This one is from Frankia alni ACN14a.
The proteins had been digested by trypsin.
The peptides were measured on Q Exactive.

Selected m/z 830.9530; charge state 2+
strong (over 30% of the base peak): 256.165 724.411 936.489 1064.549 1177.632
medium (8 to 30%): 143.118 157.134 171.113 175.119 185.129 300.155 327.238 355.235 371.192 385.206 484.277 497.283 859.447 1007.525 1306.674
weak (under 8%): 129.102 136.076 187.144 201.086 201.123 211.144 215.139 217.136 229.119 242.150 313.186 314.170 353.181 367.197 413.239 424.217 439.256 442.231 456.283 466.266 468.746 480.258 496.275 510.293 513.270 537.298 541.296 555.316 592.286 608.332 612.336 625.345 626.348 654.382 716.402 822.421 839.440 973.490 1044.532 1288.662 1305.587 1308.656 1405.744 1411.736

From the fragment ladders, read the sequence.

Taking the precursor at m/z 830.9530 with its charge of 2+, we get a neutral mass of 1659.891 Da.

y series (read from the C-terminus; start 19.018, water plus a proton):
y1 175.119: +156.101 = R
y? 497.283: +322.164 = an unread stretch
y? 625.345: +128.062 = Q
y? 724.411: +99.066 = V
y? 839.440: +115.029 = D
y? 936.489: +97.049 = P
y? 1007.525: +71.036 = A
y? 1064.549: +57.024 = G
y? 1177.632: +113.083 = L/I
y? 1306.674: +129.042 = E
y? 1405.744: +99.070 = V
Remaining mass between the last y ion and MH+: 255.15 = a gap that could be R + V

b series, read from the N-terminus, beginning at a proton (1.007):
b2 185.129: +184.122 = a gap that could be A + L/I
b3 256.165: +71.036 = A
b4 355.235: +99.070 = V
b5 484.277: +129.042 = E
b7 654.382: +170.105 = a gap that could be A + V, or G + L/I

Partial sequence: <184.122>AVELGAPDVQ<322.164>R. Mass does not tell L from I, so L stands for either.

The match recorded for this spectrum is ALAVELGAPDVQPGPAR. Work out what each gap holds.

The gap of 184.122 is AL, calculated 184.121.
The gap of 322.164 is PGPA, calculated 322.164.
Its calculated mass is 1659.894 Da, and the precursor gives 1659.891.

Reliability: 99%
Matched peaks: 143.118 [internal-AV-CO]; 157.134 [a(2)]; 171.113 [internal-AV]; 175.119 [y(1)]; 185.129 [b(2)]; 201.123 [internal-VE-CO]; 229.119 [internal-VE]; 242.150 [internal-LGA]; 256.165 [b(3)]; 300.155 [internal-AVE]; 327.238 [a(4)]; 355.235 [b(4)]; 371.192 [internal-ELGA]; 413.239 [internal-LAVE]; 456.283 [a(5)]; 466.266 [b(5)-H2O]; 468.746 [y(9)++]; 480.258 [y(5)-NH3]; 484.277 [b(5)]; 497.283 [y(5)]; 625.345 [y(6)]; 654.382 [b(7)]; 724.411 [y(7)]; 839.440 [y(8)]; 936.489 [y(9)]; 1007.525 [y(10)]; 1064.549 [y(11)]; 1177.632 [y(12)]; 1288.662 [y(13)-H2O]; 1306.674 [y(13)]; 1405.744 [y(14)]